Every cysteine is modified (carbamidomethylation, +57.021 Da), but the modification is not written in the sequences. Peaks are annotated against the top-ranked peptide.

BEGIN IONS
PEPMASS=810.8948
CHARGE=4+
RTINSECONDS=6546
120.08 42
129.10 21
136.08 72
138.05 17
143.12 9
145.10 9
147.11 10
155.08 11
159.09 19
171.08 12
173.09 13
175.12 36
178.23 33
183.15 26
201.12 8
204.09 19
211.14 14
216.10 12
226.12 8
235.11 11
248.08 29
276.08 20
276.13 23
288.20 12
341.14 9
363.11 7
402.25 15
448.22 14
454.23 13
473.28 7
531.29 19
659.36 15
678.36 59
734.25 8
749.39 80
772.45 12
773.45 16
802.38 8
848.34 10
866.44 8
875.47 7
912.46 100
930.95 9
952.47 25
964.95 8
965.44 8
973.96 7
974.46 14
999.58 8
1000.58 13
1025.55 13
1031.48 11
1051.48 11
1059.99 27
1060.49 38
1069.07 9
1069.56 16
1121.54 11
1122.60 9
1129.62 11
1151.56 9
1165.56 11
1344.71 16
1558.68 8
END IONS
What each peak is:
* 120.08 = imm(F)
* 136.08 = imm(Y)
* 145.10 = a2
* 155.08 = b2-H2O
* 173.09 = b2
* 175.12 = y1
* 183.15 = internal PI-CO
* 201.12 = internal IS
* 211.14 = internal PI
* 235.11 = internal YA
* 276.13 = internal FQ
* 288.20 = y2
* 402.25 = y3
* 448.22 = b4
* 531.29 = y4
* 678.36 = y5
* 749.39 = y6
* 912.46 = y7
* 964.95 = b18-H2O 2+
* 973.96 = b18 2+
* 974.46 = y26 3+
* 1025.55 = y8
* 1031.48 = b19 2+
* 1051.48 = b20-NH3 2+
* 1059.99 = b20 2+
* 1060.49 = b20 2+ isotope
* 1122.60 = y9
Shortlist:
#1 TAFQISMAKPRPN(deam)SAEESN(deam)GPIYAFENLR (leaning)
#2 TAFQ(deam)ISMAKPRPN(deam)SAEESNGPIYAFENLR (doubtful)
These differ only in where the modification sits.
Protein's organism: Homo sapiens
Observed mass: 3239.550 Da

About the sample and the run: Sample from Homo sapiens. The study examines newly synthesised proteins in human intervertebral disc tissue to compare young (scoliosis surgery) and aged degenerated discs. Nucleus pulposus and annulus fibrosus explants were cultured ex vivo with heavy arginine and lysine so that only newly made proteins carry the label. Sample details: material: annulus fibrosus; treatment: ex vivo explant culture with heavy arginine and lysine in hypoxia (1% oxygen); time: 7 days; medium: arginine- and lysine-free alpha-MEM with 10% dialysed FBS, Arg6 and Lys4. The proteins underwent trypsin digestion. Instrument: Orbitrap Fusion Lumos, HCD.